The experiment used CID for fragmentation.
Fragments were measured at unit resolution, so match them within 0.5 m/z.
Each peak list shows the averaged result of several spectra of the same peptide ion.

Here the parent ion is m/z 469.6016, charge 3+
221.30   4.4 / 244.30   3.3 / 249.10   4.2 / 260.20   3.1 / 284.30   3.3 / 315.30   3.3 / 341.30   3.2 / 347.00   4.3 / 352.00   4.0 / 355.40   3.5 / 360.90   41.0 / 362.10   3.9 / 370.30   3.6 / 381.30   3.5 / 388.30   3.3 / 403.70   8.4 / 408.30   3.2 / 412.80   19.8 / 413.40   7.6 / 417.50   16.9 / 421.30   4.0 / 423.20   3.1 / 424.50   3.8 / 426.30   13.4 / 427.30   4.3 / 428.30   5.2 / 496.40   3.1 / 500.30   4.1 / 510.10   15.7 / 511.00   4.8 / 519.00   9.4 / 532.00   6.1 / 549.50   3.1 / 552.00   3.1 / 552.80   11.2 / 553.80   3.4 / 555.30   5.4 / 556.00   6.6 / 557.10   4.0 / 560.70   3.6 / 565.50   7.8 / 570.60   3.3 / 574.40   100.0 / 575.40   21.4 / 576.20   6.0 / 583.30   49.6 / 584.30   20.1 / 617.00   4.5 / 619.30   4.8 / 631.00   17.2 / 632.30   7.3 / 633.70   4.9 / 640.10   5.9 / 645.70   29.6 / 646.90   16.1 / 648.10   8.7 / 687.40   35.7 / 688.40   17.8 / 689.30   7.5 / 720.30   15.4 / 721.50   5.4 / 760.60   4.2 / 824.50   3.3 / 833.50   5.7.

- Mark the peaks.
  260.20: y_2 +LK
388.30: y_3 +Q
687.40: y_5 +LW
824.50: y_6 +H
412.80: y_6(2+)
341.30: b_3 +RSP
583.30: b_5 +LE
720.30: b_6 +H
360.90: b_6(2+)
833.50: b_7 +L
417.50: b_7(2+)
510.10: b_8(2+) +W
631.00: b_10(2+) +QL
426.30: a_4
574.40: y_4 or b_9(2+)
584.30: b_5+i
688.40: y_5+i

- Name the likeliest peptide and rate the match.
  RSPLEHLWQLK 0.99

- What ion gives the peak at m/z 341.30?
  Ion b_3 is the peak at m/z 341.30: the first 3 residues (RSP), charge 1+.

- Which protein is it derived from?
  tRNA U34 carboxymethyltransferase (cmoB, P76291), residues 203 to 213.

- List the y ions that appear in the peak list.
  y2, y3, y5 and y6.